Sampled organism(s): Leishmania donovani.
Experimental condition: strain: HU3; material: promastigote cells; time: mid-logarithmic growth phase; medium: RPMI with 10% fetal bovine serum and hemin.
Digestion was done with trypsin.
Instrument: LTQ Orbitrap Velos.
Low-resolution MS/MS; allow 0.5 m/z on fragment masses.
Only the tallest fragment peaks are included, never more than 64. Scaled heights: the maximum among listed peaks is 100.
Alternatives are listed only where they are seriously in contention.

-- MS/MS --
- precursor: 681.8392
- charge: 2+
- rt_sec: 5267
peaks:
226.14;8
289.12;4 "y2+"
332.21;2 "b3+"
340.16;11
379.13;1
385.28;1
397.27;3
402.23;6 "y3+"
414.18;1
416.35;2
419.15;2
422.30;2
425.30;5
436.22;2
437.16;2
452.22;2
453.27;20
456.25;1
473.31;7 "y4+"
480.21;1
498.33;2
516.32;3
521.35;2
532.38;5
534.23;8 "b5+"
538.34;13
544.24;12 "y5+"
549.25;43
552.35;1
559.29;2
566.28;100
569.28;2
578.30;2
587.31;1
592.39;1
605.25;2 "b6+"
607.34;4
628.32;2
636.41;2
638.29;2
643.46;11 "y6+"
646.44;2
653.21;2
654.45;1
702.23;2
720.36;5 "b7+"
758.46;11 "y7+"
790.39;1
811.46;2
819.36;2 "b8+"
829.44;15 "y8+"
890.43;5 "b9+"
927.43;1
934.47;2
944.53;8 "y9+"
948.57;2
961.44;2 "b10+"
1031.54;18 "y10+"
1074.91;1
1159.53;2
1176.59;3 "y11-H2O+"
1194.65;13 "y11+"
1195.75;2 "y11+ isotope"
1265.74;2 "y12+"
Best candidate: PAYSDADVAALNR
Probability correct: 99%
Other possibilities: none in contention
Mods: none; Chemical formula: C58H91N17O21; Explained intensity: 34%; Measured neutral mass: 1361.664 Da